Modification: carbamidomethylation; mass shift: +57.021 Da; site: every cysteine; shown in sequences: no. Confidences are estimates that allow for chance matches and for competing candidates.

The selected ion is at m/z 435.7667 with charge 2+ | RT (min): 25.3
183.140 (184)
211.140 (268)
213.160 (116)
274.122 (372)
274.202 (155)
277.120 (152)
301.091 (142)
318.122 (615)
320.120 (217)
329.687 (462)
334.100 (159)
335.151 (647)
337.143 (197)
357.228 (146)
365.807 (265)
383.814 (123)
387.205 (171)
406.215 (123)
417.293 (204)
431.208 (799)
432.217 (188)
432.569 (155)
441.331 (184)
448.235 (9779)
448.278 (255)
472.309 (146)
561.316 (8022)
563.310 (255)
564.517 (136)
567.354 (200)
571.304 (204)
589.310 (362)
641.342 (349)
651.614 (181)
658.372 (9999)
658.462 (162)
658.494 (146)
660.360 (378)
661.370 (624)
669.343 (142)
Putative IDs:
* LVPIICR (almost certain)
Modifications: only the fixed ones
Molecular formula: C39H71N11O9S
Mass error: +3.6 ppm
Backbone bonds with an ion: 4 of 6
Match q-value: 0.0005
Neutral mass: 869.519 Da
Residues whose order the peaks leave open: L1-V2, C6-R7
Peak labels:
m/z 335.151: y2
m/z 448.235: y3
m/z 561.316: y4
m/z 658.372: y5
m/z 329.687: y5^2
m/z 213.160: b2
m/z 318.122: y2-NH3
m/z 431.208: y3-NH3
m/z 641.342: y5-NH3
m/z 274.122: internal-IC
m/z 387.205: internal-IIC

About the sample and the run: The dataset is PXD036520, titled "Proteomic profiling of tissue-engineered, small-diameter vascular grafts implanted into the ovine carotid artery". The biological source of the sample is Ovis aries. Protease: trypsin. Source instrument: timsTOF Pro.